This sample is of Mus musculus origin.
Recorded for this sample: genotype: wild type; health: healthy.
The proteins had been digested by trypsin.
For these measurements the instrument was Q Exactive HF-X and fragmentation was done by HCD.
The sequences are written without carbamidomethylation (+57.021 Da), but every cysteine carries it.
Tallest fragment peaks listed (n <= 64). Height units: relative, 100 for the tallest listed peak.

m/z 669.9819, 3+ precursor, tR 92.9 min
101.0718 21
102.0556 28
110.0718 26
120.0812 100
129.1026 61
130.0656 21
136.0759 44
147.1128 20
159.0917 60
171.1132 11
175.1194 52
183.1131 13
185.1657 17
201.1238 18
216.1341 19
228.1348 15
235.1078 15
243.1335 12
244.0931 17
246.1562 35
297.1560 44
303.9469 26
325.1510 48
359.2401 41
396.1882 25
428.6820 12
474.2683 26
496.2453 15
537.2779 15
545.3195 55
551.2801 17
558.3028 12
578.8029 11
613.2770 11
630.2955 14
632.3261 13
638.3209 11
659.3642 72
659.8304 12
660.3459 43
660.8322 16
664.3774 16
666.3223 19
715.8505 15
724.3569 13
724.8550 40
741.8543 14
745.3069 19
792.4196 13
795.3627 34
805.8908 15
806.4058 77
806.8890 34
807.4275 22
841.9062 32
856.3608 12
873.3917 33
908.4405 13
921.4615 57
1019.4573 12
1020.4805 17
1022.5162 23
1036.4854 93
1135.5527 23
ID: SKNNWDQVDDFNWLAR (0.99)
Modifications: none; Calculated monoisotopic mass: 2006.9235 Da; Explained intensity: 40%; Cleavages seen: 10 of 15; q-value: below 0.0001; Protein match: Tubulin-specific chaperone C (Tbcc, Q8VCN9); Location: 306-321; Stretches of unproven order: S1-K2, N3-W5, D6-Q7, D10-F11
Ions assigned:
101.0718 21 Q immonium
102.0556 28 unassigned
110.0718 26 unassigned
120.0812 100 F immonium
129.1026 61 unassigned
130.0656 21 unassigned
136.0759 44 unassigned
147.1128 20 unassigned
159.0917 60 W immonium
171.1132 11 unassigned
175.1194 52 y1
183.1131 13 unassigned
185.1657 17 unassigned
201.1238 18 unassigned
216.1341 19 b2
228.1348 15 unassigned
235.1078 15 unassigned
243.1335 12 unassigned
244.0931 17 unassigned
246.1562 35 y2
297.1560 44 unassigned
303.9469 26 unassigned
325.1510 48 unassigned
359.2401 41 y3
396.1882 25 unassigned
428.6820 12 b7-NH3(2+)
474.2683 26 unassigned
496.2453 15 unassigned
537.2779 15 unassigned
545.3195 55 y4
551.2801 17 unassigned
558.3028 12 unassigned
578.8029 11 unassigned
613.2770 11 b5-NH3
630.2955 14 b5
632.3261 13 unassigned
638.3209 11 unassigned
659.3642 72 y5
659.8304 12 unassigned
660.3459 43 unassigned
660.8322 16 unassigned
664.3774 16 unassigned
666.3223 19 unassigned
715.8505 15 unassigned
724.3569 13 unassigned
724.8550 40 unassigned
741.8543 14 unassigned
745.3069 19 unassigned
792.4196 13 unassigned
795.3627 34 unassigned
805.8908 15 unassigned
806.4058 77 unassigned
806.8890 34 unassigned
807.4275 22 unassigned
841.9062 32 unassigned
856.3608 12 b7-NH3
873.3917 33 b7
908.4405 13 unassigned
921.4615 57 y7
1019.4573 12 y8-NH3
1020.4805 17 unassigned
1022.5162 23 unassigned
1036.4854 93 y8
1135.5527 23 y9